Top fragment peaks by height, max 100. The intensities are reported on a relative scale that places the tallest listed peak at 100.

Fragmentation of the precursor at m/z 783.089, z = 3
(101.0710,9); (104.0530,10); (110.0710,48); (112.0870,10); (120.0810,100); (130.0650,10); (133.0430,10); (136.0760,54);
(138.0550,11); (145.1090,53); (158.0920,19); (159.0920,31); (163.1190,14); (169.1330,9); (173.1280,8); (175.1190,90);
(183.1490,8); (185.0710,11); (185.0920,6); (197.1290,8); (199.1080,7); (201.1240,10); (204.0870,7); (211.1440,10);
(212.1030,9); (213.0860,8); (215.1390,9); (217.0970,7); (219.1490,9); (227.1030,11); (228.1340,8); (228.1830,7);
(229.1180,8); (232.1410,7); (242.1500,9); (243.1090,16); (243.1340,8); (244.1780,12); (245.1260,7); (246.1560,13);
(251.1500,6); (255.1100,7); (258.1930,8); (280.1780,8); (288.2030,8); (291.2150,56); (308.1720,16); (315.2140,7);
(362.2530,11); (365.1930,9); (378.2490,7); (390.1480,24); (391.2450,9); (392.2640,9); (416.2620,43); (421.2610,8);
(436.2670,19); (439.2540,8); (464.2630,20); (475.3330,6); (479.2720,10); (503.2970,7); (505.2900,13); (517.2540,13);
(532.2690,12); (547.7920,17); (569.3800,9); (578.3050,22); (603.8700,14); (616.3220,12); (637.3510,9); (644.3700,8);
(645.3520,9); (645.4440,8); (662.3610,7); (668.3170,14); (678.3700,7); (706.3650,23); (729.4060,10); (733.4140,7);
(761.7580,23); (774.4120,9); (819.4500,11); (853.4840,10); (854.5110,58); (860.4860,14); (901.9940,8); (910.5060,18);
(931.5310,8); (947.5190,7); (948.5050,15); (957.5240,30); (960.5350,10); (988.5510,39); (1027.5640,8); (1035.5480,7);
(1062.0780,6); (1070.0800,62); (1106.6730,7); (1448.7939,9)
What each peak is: 175.1190 [y1 +R] | 288.2030 [y2 +L] | 416.2620 [y4 +AG] | 644.3700 [y6 +VE] | 854.5110 [y8 +PL] | 308.1720 [b1 +(itraq4)-Y] | 365.1930 [b2 +G] | 464.2630 [b3 +V] | 578.3050 [b4 +N] | 706.3650 [b5 +Q] | 819.4500 [b6 +L] | 158.0920 [y1-NH3] | 1106.6730 [y10-NH3] | 280.1780 [a1] | 436.2670 [a3] | 678.3700 [a5] | 761.7580 [p-CH4SO^3+] | 242.1500 [int(AGL)] | 439.2540 [int(PLVE)] | 101.0710 [immonium Q] | 104.0530 [immonium M] | 112.0870 [immonium R-NH3] | 136.0760 [immonium Y] | 145.1090 [intact tag]
Proposed peptides:
1. (itraq4)-YGVNQLEEM(ox)LRPLVEAGLR (confidence 99%)
Modifications: an iTRAQ 4-plex tag on the N-terminus and oxidation on M9 | Explained intensity: 34% | Organism: Mus musculus | Neutral mass: 2346.245 Da | Order not shown by the fragments: E7-R11, P12-L13, V14-E15, A16-G17

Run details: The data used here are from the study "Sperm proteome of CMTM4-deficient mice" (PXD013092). Source organism: Mus musculus. The sample: material: sperm; itraq mix: Cmtm4 knockout and wild type. The enzyme used for digestion was trypsin. Spectra were acquired on Q Exactive.